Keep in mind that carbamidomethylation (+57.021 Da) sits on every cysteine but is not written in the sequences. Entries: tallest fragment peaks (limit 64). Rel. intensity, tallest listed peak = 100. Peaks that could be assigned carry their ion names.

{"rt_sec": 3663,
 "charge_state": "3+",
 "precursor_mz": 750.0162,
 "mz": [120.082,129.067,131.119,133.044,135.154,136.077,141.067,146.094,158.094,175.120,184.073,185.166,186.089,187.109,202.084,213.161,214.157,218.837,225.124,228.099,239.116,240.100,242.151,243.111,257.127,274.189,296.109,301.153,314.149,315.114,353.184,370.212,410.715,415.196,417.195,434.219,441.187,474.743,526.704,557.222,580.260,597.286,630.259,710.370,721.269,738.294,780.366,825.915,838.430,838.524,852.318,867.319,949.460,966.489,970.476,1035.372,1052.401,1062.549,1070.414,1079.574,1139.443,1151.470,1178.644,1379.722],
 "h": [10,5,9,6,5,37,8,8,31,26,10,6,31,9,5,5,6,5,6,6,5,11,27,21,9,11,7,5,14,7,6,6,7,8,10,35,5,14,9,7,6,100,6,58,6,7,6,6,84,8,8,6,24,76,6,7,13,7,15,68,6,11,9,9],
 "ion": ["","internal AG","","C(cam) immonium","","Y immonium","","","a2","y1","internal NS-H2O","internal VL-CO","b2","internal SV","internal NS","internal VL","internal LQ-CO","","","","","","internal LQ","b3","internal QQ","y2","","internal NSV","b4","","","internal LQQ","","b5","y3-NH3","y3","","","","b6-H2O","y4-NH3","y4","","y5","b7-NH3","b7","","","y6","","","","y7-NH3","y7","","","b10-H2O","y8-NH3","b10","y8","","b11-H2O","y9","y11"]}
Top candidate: NAGATCYMNSVLQQLYCVR [0.99]
Mods: only the fixed ones
Molecular formula: C94H150N28O30S3
Error: +1.5 ppm
Bond coverage: 15 of 18
Species: Trichoplusia ni
Order taken from the database: N1-A2, C6-Y7, N9-S10

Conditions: The origin of the sample is Trichoplusia ni. Complexes overexpressed in High Five cells, purified by HisTrap and size-exclusion chromatography; in-solution urea denaturation, DTT/IAA, digestion with trypsin, LysC or AspN (semi-specific N-terminal search); Orbitrap Exploris 480. Sample details: strain: High Five cells; material: purified recombinant human UBR4/KCMF1/CALM1 complex with copurified insect proteins; extract: HisTrap affinity and size-exclusion purification. Cleavage enzyme: trypsin. Mass spectrometer: Orbitrap Exploris 480. Fragmentation method: HCD.